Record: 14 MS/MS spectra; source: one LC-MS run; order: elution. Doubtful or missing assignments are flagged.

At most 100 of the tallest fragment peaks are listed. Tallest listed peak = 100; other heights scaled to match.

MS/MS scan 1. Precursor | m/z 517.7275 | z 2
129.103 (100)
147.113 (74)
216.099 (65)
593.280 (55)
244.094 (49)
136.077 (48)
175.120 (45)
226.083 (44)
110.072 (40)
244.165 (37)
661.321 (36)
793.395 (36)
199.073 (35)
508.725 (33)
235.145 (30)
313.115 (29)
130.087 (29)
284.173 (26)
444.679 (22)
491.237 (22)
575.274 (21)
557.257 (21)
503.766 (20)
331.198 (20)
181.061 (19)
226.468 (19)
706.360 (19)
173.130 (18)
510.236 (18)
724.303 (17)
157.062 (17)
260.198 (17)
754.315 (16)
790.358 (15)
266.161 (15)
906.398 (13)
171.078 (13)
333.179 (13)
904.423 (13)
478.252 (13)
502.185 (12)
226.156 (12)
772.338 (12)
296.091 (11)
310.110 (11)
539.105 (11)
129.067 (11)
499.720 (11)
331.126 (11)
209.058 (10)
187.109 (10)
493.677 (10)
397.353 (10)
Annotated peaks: y1-18 (129.103) | y1-17 (130.087) | y1 (147.113) | a2 (216.099) | b2-18 (226.083) | y2-18 (226.156) | b2 (244.094) | y2 (244.165) | NES-18 internal (313.115) | NES internal (331.126) | y3 (331.198) | y5-17 (557.257) | y6 (661.321) | y7-18 (772.338) | y7 (790.358)
Proposed sequence: ENESQDSPK selected as M+1 - 99%

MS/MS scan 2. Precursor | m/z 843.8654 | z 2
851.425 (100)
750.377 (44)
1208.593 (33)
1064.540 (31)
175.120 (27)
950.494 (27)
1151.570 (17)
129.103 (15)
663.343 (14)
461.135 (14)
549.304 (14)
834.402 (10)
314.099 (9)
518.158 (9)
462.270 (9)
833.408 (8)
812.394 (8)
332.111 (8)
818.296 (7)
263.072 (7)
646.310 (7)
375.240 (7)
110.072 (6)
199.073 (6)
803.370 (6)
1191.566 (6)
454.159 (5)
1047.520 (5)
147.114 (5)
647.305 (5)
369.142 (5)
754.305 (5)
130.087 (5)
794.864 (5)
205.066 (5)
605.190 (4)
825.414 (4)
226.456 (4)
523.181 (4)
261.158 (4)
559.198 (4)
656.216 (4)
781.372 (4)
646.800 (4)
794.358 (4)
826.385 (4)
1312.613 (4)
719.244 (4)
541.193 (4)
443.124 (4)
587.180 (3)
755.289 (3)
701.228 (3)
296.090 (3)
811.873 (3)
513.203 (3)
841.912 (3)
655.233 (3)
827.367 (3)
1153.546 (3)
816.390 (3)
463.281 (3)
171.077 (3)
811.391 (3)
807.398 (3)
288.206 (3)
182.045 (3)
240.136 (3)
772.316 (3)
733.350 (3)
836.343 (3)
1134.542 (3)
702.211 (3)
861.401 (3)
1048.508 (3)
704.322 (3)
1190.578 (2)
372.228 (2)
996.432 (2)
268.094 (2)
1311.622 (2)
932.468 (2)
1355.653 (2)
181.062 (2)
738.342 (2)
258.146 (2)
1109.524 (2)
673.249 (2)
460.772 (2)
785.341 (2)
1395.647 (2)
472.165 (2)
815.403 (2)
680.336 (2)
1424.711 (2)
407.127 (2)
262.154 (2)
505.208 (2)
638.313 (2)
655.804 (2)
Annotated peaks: b2-18 (199.073) | M[+15.9949]G internal (205.066) | DM[+15.9949] internal (263.072) | y2 (288.206) | b3-18 (314.099) | b3 (332.111) | y3 (375.240) | SDM[+15.9949]G internal (407.127) | b4-18 (461.135) | y4 (462.270) | b5-18 (518.158) | y5 (549.304) | b6-18 (605.190) | y6 (663.343) | b7-64 (673.249) | y7-17 (733.350) | y7 (750.377) | b8-64 (772.316) | precursor-64(2+) (811.873) | b8-18 (818.296) | y8-18 (833.408) | y8-17 (834.402) | y8 (851.425) | y9 (950.494) | y10-17 (1047.520) | y10 (1064.540) | y11-17 (1134.542) | y11 (1151.570) | y12-18 (1190.578) | y12-17 (1191.566) | y12 (1208.593)
Proposed sequence: ESDM[+15.9949]GSNVTSNSSSVR[+14.0157] - 35%

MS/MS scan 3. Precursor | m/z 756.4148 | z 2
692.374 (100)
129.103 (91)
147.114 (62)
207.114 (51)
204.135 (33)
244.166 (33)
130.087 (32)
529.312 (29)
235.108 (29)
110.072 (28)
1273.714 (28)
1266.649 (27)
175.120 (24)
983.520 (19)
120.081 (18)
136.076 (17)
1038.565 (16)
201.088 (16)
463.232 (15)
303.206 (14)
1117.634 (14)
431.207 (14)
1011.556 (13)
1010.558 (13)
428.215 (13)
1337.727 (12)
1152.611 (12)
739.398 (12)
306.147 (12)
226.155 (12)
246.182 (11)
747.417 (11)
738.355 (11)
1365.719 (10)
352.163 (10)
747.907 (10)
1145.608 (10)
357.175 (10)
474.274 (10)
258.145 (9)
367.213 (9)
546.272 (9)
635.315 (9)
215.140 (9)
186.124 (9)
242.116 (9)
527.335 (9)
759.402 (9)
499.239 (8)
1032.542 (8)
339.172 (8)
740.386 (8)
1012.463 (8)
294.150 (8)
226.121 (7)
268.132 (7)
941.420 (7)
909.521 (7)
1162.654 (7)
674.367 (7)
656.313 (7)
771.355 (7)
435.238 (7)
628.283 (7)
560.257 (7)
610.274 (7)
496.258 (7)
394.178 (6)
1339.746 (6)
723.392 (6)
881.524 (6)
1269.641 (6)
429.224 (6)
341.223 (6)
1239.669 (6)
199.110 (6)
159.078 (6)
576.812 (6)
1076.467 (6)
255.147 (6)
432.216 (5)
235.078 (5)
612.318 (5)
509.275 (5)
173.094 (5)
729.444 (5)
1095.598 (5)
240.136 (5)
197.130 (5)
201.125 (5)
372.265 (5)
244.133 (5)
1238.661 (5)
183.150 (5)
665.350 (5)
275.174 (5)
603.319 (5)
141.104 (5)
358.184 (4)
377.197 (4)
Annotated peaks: y1-18 (129.103) | y1-17 (130.087) | y1 (147.114) | b2 (159.078) | b3-18 (242.116) | y2 (246.182) | y5 (474.274) | b5 (529.312) | b12(2+) (576.812) | y6 (603.319) | b14-18(2+) (674.367) | precursor-18(2+) (747.417) | precursor-17(2+) (747.907) | a9 (881.524) | b9 (909.521) | y10 (983.520) | b10 (1038.565) | b11 (1095.598) | b12 (1152.611) | a13 (1238.661) | a13 isotope (1239.669) | b13 (1266.649) | a14 (1337.727) | b14 (1365.719)
Proposed sequence: ASTLRPPSVEGGNVK - 99%

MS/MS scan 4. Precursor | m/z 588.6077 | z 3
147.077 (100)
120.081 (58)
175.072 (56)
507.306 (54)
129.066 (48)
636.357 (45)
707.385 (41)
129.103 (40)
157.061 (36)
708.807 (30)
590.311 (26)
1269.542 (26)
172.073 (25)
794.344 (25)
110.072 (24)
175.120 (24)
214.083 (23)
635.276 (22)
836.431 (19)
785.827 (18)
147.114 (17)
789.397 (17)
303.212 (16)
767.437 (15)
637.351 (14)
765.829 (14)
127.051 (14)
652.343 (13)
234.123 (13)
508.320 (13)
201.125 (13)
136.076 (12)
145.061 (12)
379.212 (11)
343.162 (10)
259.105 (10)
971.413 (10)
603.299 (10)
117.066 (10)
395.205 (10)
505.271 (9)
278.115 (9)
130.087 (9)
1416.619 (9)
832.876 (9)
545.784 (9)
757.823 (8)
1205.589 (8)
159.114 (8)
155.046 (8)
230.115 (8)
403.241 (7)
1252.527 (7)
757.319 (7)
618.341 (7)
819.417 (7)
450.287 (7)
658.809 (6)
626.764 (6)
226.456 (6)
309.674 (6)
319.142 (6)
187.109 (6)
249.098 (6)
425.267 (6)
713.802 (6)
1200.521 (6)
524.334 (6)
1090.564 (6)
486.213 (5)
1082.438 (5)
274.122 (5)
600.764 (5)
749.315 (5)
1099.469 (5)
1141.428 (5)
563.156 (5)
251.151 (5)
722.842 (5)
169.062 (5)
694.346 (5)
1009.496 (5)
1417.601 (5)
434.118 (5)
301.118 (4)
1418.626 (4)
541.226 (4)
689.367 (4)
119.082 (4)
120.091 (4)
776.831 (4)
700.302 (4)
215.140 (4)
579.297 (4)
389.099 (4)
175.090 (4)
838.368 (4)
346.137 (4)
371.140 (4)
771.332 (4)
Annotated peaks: Imm-H (110.072) | a2 (159.114) | y1 (175.120) | b2 (187.109) | y3 (425.267) | y4-17 (507.306) | y4 (524.334) | b5-18 (541.226) | y9(2+) (545.784) | y10(2+) (603.299) | y11-17(2+) (658.809) | y12-18(2+) (722.842) | y6 (767.437) | y14(2+) (832.876) | y9 (1090.564) | y10 (1205.589)
Proposed sequence: VSDEQN[+0.9840]GEHGWVHLR - 85%

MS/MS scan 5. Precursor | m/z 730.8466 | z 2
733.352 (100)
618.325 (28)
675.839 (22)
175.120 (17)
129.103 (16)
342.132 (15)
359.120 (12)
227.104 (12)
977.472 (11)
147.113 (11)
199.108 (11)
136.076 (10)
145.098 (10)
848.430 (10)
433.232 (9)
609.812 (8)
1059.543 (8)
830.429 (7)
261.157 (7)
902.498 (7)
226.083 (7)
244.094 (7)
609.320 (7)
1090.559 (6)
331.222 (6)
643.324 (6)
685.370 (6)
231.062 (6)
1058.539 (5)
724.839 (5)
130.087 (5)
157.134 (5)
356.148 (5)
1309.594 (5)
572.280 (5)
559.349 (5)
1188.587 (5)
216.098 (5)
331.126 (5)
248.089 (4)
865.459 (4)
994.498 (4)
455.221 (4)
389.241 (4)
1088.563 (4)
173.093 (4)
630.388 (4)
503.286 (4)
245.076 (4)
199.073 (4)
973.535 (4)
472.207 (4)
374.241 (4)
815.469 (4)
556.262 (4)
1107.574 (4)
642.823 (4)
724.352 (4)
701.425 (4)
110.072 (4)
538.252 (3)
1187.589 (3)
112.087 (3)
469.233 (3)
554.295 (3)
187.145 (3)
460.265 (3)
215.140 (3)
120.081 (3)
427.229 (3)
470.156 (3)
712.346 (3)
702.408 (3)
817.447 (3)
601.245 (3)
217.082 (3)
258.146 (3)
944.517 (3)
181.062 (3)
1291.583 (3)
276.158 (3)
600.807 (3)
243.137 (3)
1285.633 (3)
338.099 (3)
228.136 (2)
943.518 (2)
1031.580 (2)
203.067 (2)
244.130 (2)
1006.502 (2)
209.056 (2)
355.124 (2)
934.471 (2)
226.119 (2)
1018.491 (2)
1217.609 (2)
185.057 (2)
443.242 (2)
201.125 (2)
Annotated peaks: y1-18 (129.103) | y1-17 (130.087) | y1 (147.113) | a2 (216.098) | b2-18 (226.083) | b2 (244.094) | y2-18 (258.146) | y2 (276.158) | b3-18 (355.124) | y3 (389.241) | y9-17(2+) (443.242) | b4-18 (470.156) | y5 (559.349) | y6 (630.388) | y7 (701.425) | y8 (815.469) | y9 (902.498) | y10 (973.535) | y11 (1088.563) | y12 (1217.609)
Proposed sequence: ENEDASNAAGLLEK - 90%

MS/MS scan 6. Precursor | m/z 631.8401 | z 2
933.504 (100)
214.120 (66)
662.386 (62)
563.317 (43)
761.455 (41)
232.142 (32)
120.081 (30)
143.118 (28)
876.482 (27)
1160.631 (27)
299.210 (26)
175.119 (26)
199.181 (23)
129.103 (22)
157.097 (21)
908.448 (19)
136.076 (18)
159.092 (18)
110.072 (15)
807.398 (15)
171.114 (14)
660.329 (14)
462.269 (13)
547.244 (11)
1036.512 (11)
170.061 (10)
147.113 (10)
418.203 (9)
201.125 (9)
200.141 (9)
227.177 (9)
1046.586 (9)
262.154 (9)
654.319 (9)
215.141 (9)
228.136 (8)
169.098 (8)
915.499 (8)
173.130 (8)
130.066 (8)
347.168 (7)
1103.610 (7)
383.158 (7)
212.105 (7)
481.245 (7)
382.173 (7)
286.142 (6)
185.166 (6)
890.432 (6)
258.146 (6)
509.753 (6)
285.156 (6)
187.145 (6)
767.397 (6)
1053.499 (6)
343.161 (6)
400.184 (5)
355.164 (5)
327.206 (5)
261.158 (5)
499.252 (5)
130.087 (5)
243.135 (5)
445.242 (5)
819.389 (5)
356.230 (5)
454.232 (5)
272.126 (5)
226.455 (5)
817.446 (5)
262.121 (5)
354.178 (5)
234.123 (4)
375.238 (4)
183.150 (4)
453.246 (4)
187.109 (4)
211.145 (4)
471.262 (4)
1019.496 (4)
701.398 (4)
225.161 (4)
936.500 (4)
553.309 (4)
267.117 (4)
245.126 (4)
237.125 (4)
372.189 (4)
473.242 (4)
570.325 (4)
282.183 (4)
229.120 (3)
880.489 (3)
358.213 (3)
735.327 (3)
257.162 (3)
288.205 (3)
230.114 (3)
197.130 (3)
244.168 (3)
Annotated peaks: Imm-F (120.081) | y1 (175.119) | a2 (199.181) | b2 (227.177) | y2 (232.142) | y3 (347.168) | y4 (418.203) | y9-18(2+) (509.753) | y5 (547.244) | y6 (660.329) | y7 (807.398) | y8-18 (890.432) | y8 (908.448) | y9-17 (1019.496) | y9 (1036.512)
Proposed sequence: LLQTFLEAN[+0.9840]GR - 99%

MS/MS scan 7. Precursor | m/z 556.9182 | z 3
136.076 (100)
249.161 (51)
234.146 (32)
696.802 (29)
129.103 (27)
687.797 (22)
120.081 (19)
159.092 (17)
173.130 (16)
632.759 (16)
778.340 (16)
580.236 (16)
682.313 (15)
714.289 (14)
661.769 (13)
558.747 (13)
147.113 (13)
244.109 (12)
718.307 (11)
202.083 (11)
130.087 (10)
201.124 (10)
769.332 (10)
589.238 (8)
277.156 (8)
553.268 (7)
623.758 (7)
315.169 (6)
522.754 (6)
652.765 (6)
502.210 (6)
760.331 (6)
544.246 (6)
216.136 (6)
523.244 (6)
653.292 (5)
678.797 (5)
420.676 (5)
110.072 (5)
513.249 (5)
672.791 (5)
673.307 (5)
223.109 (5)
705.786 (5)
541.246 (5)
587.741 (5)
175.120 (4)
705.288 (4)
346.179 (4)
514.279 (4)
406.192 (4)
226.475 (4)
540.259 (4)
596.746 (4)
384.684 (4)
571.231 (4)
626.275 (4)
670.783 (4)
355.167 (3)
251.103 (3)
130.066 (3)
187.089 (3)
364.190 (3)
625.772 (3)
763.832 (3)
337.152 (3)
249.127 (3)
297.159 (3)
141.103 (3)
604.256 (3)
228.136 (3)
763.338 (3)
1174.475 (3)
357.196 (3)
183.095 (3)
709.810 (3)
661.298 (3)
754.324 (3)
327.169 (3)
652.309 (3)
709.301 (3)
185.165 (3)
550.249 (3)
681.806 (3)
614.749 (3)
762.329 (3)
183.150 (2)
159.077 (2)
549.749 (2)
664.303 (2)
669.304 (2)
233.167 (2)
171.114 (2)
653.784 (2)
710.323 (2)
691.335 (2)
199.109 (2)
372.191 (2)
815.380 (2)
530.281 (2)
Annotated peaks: Imm-F (120.081) | y1-18 (129.103) | y1-17 (130.087) | Imm-Y (136.076) | y1 (147.113) | AS internal (159.077) | LG internal (171.114) | SI-28 internal (173.130) | SI internal (201.124) | y2-18 (216.136) | YS-28 internal (223.109) | y2 (234.146) | a2 (249.161) | YS internal (251.103) | b2 (277.156) | b3-18 (346.179) | b3 (364.190) | y4 (406.192) | y5 (553.268) | y12-18(2+) (587.741) | y12(2+) (596.746) | y13(2+) (653.292) | y14-18(2+) (687.797) | y14(2+) (696.802) | y15-18(2+) (769.332) | y15(2+) (778.340) | y12-18 (1174.475)
Proposed sequence: LYSIASSALGDFGDSK with a calcium ion in place of two protons (+37.947 Da); the site is not settled - 75% or LYSIASSAIGDFGDSK + a calcium ion in place of two protons (+37.947 Da) (site open) - 15%
These differ only by I and L, which have the same mass.

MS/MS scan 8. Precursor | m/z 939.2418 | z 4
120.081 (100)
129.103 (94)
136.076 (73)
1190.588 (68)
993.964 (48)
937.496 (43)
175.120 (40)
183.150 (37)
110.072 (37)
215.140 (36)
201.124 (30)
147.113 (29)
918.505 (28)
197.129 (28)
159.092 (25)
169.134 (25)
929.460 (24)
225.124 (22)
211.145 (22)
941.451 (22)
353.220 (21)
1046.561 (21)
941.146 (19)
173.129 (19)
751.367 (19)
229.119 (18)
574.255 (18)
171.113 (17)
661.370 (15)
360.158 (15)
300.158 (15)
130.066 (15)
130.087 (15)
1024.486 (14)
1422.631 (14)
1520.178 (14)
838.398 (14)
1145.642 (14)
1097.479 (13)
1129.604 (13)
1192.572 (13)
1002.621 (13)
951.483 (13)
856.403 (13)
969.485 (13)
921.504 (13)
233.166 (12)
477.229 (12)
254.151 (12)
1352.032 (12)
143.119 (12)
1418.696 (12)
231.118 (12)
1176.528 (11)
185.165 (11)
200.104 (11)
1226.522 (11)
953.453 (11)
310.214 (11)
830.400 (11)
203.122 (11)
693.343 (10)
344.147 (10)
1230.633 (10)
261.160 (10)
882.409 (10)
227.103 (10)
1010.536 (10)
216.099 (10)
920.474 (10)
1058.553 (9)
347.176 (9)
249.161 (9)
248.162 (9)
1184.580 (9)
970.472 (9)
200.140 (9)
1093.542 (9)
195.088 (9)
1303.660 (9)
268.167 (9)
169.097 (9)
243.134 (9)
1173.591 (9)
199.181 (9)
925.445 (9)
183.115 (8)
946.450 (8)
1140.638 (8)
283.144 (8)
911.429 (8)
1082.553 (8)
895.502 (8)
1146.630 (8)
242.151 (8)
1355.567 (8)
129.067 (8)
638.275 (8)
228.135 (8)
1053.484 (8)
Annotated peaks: Imm-F (120.081) | Imm-Y (136.076) | y1 (175.120) | y6 (661.370) | b9 (895.502) | y9 (918.505) | y10 (1046.561) | b10 (1058.553) | y21(2+) (1082.553) | b11 (1129.604) | y11 (1145.642) | b12 (1230.633) | b26(2+) (1303.660)
Proposed sequence: RPAILADGTYATQSAASETVFSPATVVQGSLTTGNLR selected as M+3 - 90%

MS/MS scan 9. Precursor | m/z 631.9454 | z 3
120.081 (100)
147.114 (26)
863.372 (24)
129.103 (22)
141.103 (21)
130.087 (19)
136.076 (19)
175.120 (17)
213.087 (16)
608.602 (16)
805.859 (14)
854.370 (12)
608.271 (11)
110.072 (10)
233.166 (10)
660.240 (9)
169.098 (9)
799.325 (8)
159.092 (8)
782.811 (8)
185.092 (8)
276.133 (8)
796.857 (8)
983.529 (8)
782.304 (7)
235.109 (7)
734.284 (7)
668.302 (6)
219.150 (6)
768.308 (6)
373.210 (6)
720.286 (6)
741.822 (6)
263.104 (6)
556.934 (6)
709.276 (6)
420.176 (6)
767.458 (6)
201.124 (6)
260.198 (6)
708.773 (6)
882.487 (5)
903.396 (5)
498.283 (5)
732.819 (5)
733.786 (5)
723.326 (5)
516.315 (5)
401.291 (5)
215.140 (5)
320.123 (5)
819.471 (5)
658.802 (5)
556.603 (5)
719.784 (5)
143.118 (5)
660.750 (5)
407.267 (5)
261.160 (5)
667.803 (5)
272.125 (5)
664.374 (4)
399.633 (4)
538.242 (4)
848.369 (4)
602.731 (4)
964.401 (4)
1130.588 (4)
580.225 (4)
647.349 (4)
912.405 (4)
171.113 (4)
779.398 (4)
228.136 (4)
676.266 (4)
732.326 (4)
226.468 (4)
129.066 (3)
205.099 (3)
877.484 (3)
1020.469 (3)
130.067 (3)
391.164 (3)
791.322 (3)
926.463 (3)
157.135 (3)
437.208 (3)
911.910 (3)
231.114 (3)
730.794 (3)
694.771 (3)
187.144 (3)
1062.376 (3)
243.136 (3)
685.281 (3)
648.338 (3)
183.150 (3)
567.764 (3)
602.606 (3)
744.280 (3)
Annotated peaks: no assignments
Proposed sequence: unknown

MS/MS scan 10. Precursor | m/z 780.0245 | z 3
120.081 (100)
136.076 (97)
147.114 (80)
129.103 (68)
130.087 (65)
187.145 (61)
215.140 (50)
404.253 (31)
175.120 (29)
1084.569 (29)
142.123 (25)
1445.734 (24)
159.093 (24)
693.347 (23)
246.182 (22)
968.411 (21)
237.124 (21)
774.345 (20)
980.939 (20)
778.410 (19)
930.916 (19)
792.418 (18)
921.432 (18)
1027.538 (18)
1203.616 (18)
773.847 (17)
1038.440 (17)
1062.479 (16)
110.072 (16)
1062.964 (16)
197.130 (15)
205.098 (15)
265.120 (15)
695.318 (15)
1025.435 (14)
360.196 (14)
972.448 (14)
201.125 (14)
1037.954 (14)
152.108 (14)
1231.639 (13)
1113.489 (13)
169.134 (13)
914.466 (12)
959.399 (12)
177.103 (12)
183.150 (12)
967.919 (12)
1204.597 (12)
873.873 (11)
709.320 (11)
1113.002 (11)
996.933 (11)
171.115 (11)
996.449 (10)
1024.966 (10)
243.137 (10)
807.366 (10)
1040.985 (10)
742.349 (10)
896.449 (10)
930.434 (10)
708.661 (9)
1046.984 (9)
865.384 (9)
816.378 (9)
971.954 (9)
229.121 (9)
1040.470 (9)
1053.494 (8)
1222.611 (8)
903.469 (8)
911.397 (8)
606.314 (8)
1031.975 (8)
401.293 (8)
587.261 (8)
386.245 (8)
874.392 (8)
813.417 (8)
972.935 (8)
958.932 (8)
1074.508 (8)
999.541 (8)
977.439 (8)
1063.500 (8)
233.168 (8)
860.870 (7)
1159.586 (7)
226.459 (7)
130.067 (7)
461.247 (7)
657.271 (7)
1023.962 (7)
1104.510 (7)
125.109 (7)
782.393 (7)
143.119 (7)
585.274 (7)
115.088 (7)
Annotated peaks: Imm-F (120.081) | y1-18 (129.103) | y1-17 (130.087) | Imm-Y (136.076) | y1 (147.114) | a2 (187.145) | b2-18 (197.130) | TV internal (201.125) | b2 (215.140) | LD internal (229.121) | TY-28 internal (237.124) | IE internal (243.137) | y2 (246.182) | TY internal (265.120) | b3-18 (360.196) | y4-18 (386.245) | y4 (404.253) | b4-18 (461.247) | y6 (606.314) | y7 (693.347) | y19(3+) (708.661) | precursor-17(3+) (774.345) | y8 (792.418) | y15-18(2+) (807.366) | y15(2+) (816.378) | y16-17(2+) (865.384) | y16(2+) (873.873) | y17-18(2+) (921.432) | y17(2+) (930.434) | y18-18(2+) (971.954) | y18-17(2+) (972.448) | y18(2+) (980.939) | y19-18(2+) (1053.494) | y19(2+) (1062.479) | y20-17(2+) (1104.510) | y20(2+) (1113.002) | y12-18 (1204.597) | y12 (1222.611)
Proposed sequence: LTYTLDEIEGPFEVSSDGTVK and a potassium ion in place of a proton (+37.956 Da), position not fixed by the fragments - 90%

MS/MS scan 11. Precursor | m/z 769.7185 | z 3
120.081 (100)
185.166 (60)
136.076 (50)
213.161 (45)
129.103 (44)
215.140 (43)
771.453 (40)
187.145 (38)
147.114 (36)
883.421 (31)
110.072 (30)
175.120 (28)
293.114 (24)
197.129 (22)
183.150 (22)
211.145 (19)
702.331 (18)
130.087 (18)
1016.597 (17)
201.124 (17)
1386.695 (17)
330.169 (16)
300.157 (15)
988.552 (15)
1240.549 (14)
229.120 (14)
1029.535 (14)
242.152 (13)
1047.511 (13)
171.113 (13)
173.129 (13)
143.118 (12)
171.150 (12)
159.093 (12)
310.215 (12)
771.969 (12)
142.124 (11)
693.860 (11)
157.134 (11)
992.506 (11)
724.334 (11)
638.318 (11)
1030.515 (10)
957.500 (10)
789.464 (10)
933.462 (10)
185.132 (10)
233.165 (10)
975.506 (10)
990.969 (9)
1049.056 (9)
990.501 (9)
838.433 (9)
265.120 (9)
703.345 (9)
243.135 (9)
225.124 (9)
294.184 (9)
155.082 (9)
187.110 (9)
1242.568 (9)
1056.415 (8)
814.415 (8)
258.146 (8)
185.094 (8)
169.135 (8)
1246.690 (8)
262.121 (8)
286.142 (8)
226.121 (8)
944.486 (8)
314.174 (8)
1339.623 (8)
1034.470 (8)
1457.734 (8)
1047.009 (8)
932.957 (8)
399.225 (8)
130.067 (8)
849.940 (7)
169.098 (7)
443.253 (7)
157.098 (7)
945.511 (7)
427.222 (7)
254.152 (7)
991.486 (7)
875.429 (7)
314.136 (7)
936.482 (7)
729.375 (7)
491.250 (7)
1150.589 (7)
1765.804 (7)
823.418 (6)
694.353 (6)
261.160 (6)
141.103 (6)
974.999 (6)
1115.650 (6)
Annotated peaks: y1-18 (129.103) | y2-17(2+) (130.067) | y1-17 (130.087) | y1 (147.114) | a2 (187.145) | b2-18 (197.129) | b2 (215.140) | y2-18 (258.146) | b3-18 (310.215) | y5(2+) (314.136) | b4 (443.253) | y16(2+) (883.421) | y17(2+) (932.957) | y17(2+) isotope (933.462) | y19(2+) (1047.009) | y19(2+) isotope (1047.511) | y11 (1240.549) | y12 (1339.623)
Proposed sequence: ITLDVPSELVALSNMPAEEEK, carrying a sodium ion in place of a proton (+21.982 Da) at an undetermined site - 40%

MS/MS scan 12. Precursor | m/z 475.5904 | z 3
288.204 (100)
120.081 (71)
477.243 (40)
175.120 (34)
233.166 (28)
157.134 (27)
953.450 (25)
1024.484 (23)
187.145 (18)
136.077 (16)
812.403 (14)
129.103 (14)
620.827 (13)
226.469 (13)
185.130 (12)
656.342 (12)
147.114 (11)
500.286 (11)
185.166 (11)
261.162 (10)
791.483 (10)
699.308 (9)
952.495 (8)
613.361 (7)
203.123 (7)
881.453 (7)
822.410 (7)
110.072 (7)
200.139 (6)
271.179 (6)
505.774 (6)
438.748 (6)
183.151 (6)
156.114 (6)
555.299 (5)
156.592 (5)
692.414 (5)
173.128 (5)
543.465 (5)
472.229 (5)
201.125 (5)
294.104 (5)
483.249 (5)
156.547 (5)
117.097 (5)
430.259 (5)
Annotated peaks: Imm-F (120.081) | a2 (157.134) | y1 (175.120) | b2 (185.130) | LF-28 internal (233.166) | LF internal (261.162) | y2-17 (271.179) | y2 (288.204) | y4 (500.286) | y8(2+) (505.774) | y9(2+) (555.299) | y5 (613.361) | y10(2+) (620.827) | y11(2+) (656.342) | b7 (812.403)
Proposed sequence: LAMVLFDIPDIR + a sodium ion in place of a proton (+21.982 Da) (site open) - 90%

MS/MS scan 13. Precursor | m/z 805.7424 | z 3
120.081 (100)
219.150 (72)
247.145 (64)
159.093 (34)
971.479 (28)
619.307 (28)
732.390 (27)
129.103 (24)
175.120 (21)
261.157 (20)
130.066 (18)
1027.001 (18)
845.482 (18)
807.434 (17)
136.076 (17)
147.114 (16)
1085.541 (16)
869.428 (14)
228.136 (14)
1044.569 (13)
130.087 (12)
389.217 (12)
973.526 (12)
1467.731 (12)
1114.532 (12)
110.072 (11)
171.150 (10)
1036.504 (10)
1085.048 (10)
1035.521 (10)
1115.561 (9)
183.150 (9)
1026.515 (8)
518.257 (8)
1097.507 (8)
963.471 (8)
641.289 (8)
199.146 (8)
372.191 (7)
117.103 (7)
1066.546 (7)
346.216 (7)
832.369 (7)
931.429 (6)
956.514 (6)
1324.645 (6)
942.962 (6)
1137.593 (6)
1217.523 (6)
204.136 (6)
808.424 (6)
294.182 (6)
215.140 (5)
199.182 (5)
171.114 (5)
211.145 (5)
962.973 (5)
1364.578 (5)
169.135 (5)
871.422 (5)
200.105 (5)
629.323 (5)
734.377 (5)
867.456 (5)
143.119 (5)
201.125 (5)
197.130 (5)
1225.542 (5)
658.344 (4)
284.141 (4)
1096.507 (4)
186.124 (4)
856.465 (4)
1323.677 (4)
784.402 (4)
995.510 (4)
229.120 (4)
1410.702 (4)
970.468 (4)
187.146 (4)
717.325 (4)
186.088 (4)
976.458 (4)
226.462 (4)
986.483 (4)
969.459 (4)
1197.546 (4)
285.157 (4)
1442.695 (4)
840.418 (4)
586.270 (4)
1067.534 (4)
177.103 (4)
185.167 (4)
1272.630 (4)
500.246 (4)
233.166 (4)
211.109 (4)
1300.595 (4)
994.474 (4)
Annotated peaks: no assignments
Proposed sequence: not identified

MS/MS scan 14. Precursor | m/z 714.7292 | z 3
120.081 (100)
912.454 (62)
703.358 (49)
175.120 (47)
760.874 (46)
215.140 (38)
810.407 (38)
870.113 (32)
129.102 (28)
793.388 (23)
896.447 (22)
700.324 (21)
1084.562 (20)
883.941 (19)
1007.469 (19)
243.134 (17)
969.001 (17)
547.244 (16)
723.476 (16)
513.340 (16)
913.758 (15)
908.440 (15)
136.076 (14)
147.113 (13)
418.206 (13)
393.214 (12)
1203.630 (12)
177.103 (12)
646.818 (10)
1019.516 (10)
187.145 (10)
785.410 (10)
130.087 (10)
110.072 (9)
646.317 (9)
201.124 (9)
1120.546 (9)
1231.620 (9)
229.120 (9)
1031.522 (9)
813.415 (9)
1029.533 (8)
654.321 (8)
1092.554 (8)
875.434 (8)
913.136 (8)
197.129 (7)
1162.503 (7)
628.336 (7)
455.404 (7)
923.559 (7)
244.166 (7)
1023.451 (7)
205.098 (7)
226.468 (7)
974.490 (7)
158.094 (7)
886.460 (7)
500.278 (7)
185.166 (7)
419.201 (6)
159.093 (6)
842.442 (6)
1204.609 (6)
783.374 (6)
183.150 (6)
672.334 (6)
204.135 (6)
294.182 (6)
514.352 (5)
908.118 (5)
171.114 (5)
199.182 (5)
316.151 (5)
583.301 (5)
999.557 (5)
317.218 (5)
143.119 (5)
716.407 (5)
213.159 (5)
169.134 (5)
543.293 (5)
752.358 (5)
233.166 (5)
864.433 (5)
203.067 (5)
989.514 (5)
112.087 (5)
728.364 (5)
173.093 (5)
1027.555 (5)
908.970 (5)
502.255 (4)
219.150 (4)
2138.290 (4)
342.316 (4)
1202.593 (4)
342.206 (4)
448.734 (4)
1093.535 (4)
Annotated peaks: y1-18 (129.102) | y1-17 (130.087) | y1 (147.113) | b2 (203.067) | y2 (204.135) | b3 (316.151) | y3 (317.218) | y5 (513.340) | y7 (723.476) | y9 (923.559) | b9 (1007.469) | a10 (1092.554) | b10 (1120.546) | b11-17 (1202.593)
Proposed sequence: SDLLDEVVNLVEAPLPVLGK with a sodium ion in place of a proton (+21.982 Da); the site is not settled - 40%

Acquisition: Protease for the digest: trypsin. Precursors were fragmented using HCD.